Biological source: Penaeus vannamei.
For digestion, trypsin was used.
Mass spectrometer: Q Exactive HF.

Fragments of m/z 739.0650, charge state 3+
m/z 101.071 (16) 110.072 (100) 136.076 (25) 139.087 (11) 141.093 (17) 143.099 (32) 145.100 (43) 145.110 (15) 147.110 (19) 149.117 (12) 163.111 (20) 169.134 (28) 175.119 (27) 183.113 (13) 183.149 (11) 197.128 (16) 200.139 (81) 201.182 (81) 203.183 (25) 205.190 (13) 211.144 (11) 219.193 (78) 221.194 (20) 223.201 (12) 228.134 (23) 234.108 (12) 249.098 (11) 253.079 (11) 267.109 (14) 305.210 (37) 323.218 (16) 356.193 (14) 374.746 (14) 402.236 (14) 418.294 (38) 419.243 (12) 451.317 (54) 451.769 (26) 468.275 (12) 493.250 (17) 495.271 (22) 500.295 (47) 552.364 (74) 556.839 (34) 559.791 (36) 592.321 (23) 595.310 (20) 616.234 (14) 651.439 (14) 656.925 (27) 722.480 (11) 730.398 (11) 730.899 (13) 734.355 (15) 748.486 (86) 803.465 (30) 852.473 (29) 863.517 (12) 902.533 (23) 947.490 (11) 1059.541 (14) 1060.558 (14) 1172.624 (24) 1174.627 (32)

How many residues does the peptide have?
16 residues in total.

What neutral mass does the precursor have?
Neutral mass: 2214.173 Da; formula: (m/z − 1.00728) × 3.

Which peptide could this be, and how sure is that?
NIQHVFIHEAYDPVTK[iTRAQ8plex]
Confidence in the match: confident, 99%

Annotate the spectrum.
{"110.07": "imm(H)", "748.49": "y4", "200.14": "a2", "552.36": "y2", "451.32": "y1", "559.79": "b9++", "852.47": "b7", "136.08": "imm(Y)", "592.32": "b5", "228.13": "b2", "495.27": "b8++", "595.31": "b10++", "493.25": "b4", "101.07": "imm(Q)", "734.36": "b12++", "651.44": "y3", "374.75": "y4++", "356.19": "b3", "730.90": "y10-NH3++ iso1", "863.52": "y5", "730.40": "y10-NH3++"}

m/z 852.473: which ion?
m/z 852.473 = b7; the first 7 residues (NIQHVFI), charge 1+.